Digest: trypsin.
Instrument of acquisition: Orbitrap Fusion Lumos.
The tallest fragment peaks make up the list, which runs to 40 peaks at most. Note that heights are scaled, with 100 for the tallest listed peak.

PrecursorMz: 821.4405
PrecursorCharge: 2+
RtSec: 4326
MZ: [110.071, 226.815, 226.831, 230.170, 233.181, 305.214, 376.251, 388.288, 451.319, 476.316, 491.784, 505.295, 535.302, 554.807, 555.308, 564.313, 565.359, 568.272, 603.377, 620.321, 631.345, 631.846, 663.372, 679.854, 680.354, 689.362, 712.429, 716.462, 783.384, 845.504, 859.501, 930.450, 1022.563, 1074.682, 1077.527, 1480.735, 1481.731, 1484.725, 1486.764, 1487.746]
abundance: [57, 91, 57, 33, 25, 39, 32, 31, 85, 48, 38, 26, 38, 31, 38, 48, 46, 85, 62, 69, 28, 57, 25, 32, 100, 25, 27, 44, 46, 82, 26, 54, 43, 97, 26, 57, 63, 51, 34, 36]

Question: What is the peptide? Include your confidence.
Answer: (tmtpro)-AEDYFFNK(tmtpro)
Match probability: 0.99

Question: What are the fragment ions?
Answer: whole tag (305.214), b1 (376.251), y1 (451.319), b2 (505.295), y2 (565.359), b3 (620.321), y3 (712.429), b4 (783.384), y4 (859.501), b5 (930.450), y5 (1022.563), b6 (1077.527)